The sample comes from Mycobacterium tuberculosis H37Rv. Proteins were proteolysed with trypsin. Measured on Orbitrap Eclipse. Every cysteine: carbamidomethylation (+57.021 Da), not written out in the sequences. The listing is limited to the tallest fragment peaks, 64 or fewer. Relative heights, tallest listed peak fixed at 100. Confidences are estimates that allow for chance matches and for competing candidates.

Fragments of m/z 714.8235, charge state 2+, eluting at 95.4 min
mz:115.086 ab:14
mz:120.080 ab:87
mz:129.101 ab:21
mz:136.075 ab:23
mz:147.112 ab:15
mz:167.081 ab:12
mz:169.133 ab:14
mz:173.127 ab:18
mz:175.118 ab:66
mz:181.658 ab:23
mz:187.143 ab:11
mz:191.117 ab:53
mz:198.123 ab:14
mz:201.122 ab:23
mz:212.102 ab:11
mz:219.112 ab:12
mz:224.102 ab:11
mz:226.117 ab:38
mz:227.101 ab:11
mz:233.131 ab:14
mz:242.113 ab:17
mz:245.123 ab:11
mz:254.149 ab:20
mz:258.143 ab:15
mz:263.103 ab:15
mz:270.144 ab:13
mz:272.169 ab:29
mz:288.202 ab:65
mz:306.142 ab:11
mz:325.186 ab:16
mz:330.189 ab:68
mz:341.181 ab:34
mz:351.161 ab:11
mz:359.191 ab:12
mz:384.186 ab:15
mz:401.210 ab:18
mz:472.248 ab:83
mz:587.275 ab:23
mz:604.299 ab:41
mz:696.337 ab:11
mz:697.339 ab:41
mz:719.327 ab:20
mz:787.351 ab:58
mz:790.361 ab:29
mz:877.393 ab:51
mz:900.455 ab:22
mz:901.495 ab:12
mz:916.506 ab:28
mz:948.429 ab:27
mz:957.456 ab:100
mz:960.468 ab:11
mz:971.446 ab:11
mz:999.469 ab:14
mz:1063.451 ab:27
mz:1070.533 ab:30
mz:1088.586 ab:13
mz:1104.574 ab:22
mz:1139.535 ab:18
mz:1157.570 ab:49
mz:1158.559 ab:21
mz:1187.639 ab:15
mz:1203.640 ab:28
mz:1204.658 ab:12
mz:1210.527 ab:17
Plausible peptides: {"AFFDASADGSGDLR": "confident"}
Modifications: none; Calculated mass: 1427.6317 Da; Error: +0.5 ppm; Share of listed intensity explained: 31%; Backbone bonds with an ion: 9 of 13; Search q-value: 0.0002; From protein: Trehalose synthase/amylase TreS (treS, P9WQ19); Protein positions: 56-69; Precursor neutral mass: 1427.632 Da
Fragment annotation:
- 120.080: imm(F)
- 175.118: y1
- 191.117: a2
- 219.112: b2
- 288.202: y2
- 351.161: y7-H2O++
- 587.275: y6-NH3
- 604.299: y6
- 719.327: y7
- 790.361: y8
- 877.393: y9
- 948.429: y10
- 1063.451: y11
- 1210.527: y12
Likely co-fragmented peptide: ASISLGLAEDAPER/2 at m/z 714.87, with b4 359.191, y3 401.210, y4 472.248, y7 787.351, y9 957.456, y10 1070.533, y11 1157.570